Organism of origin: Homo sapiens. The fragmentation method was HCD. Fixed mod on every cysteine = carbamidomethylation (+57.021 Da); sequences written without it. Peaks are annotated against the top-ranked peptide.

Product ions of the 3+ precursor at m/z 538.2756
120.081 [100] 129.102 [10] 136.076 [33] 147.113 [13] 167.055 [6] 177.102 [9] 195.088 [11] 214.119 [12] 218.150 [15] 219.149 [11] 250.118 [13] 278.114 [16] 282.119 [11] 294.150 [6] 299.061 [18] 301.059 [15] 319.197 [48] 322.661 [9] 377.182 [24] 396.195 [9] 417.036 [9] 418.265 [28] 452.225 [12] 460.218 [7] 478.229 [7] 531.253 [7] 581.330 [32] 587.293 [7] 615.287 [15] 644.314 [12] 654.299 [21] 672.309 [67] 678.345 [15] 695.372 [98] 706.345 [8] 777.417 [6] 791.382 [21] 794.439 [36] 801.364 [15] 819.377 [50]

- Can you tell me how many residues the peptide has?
  15 residues in total.

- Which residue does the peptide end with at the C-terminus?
  That is lysine (K).

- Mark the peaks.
  120.081 imm. F, 129.102 y1-H2O, 136.076 imm. Y, 147.113 y1, 195.088 b2, 214.119 internal VN, 218.150 y2, 250.118 internal NY-CO, 278.114 internal NY, 282.119 b3, 319.197 y3, 377.182 internal VNY, 418.265 y4, 452.225 b5, 478.229 internal NYVT, 581.330 y5, 587.293 a6, 615.287 b6, 644.314 a7, 654.299 b7-H2O, 672.309 b7, 678.345 y6-NH3, 695.372 y6, 777.417 y7-NH3, 791.382 a8, 794.439 y7, 801.364 b8-H2O, 819.377 b8

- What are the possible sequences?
  GHSLGYGFVNYVTAK
Estimated confidence: 99%

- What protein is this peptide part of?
  ELAV-like protein 1 (ELAVL1, Q15717), residues 58 to 72.